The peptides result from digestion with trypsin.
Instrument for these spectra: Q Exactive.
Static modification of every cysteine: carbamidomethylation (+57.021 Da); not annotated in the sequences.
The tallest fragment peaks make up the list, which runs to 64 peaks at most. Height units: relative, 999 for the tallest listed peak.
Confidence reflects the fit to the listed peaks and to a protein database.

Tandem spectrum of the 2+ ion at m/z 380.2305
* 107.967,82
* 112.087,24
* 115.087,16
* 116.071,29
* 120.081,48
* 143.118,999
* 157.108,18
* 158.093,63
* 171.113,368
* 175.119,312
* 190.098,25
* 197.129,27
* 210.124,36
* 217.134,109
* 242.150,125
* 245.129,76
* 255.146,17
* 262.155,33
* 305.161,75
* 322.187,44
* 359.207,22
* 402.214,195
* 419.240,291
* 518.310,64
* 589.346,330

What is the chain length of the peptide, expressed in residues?
It has 7 residues.

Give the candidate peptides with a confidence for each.
GIAVPFR
How sure: 0.98
Could also be: none in contention

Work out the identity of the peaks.
112.087,R-NH3 immonium
120.081,F immonium
143.118,a2
157.108,y1-H2O
158.093,y1-NH3
171.113,b2
175.119,y1
197.129,internal-VP
217.134,internal-PF-CO
242.150,b3
245.129,internal-PF
305.161,y2-NH3
322.187,y2
402.214,y3-NH3
419.240,y3
518.310,y4
589.346,y5

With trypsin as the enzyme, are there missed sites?
Zero missed sites.